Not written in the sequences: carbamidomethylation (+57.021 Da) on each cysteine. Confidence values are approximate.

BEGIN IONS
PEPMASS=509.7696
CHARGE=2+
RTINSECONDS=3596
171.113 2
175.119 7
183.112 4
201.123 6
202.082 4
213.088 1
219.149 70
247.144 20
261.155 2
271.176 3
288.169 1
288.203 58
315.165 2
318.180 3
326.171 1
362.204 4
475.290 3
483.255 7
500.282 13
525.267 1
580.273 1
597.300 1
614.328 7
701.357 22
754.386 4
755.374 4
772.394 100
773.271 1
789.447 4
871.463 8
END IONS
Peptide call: FVASNPDIR, probability 0.99
Mods: none | Calculated monoisotopic mass: 1017.5243 Da | Error: +0.3 ppm | Explained intensity: 92% | Cleavages seen: 7 of 8 | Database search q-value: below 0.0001 | Protein: Protein-export membrane protein SecF (secF, Q6MKZ3) | Protein positions: 123-131 | Taxon: Bdellovibrio bacteriovorus | Order not fixed by the main ion series: P6-D7
Matched peaks: 175.12 -> y1 +R; 288.20 -> y2 +I; 500.28 -> y4 +PD; 614.33 -> y5 +N; 701.36 -> y6 +S; 772.39 -> y7 +A; 871.46 -> y8 +V; 247.14 -> b2 +FV; 318.18 -> b3 +A; 271.18 -> y2-17; 483.26 -> y4-17; 597.30 -> y5-17; 754.39 -> y7-18; 755.37 -> y7-17; 219.15 -> a2; 171.11 -> VA internal; 202.08 -> SN internal; 213.09 -> PD internal; 326.17 -> PDI internal

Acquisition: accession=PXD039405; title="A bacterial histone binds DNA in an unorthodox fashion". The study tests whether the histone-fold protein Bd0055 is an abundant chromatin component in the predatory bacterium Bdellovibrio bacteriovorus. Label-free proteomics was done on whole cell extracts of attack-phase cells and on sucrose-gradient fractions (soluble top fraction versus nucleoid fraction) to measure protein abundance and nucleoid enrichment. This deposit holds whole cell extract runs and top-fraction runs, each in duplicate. The sample: organism: Bdellovibrio bacteriovorus; material: cells; extract: whole cell extract; method: Q Exactive, HCD, 120 min gradient. Enzymatic digestion was performed using trypsin. These are HCD spectra.